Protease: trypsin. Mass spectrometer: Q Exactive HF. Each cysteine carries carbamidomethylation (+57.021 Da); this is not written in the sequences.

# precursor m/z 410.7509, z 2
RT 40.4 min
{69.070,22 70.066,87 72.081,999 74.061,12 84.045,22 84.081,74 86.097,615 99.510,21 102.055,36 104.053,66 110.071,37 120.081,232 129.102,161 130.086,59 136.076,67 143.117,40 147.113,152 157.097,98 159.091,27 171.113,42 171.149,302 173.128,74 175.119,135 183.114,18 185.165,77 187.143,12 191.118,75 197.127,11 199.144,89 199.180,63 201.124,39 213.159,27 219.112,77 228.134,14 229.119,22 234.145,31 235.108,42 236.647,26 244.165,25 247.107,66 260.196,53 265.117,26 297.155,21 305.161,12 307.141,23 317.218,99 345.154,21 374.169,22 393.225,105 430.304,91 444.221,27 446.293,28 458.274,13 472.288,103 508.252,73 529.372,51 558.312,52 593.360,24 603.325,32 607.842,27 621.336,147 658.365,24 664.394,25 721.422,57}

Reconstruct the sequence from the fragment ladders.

The neutral mass is 819.487 Da for the 2+ precursor at m/z 410.7509.

y series, read from the C-terminus, beginning at water plus a proton (19.018):
y1 147.113: +128.095 = K
y2 260.196: +113.083 = L/I
y 446.293: +186.097 = a mass that would fit W, or S + V
y 593.360: +147.067 = F
y 664.394: +71.034 = A
y 721.422: +57.028 = G
From the end of the y ladder to the whole peptide (MH+): 99.07 = V

Beginning at a proton (1.007), read the b ions from the N-terminus:
b 157.097: +156.090 = a mass that would fit R, or G + V
b 228.134: +71.037 = A

These steps get as far as VGAF[gap 186.097]LK, leaving the gaps open. Leu and Ile weigh the same, so both are written L.

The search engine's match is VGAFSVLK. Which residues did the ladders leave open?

186.097 = SV (calculated 186.100)
Whole peptide: calculated 819.485 Da, measured 819.487.

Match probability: 99%
Fragment matches: 72.081 [Imm-V]; 84.081 [Imm-K-NH3]; 86.097 [Imm-L/I]; 120.081 [Imm-F]; 129.102 [a2]; 130.086 [y1-NH3]; 147.113 [y1]; 157.097 [b2]; 185.165 [internal VL-CO]; 191.118 [internal AF-CO]; 213.159 [internal VL]; 219.112 [internal AF]; 228.134 [b3]; 235.108 [internal FS]; 260.196 [y2]; 444.221 [b5-H2O]; 446.293 [y4]; 593.360 [y5]; 664.394 [y6]; 721.422 [y7]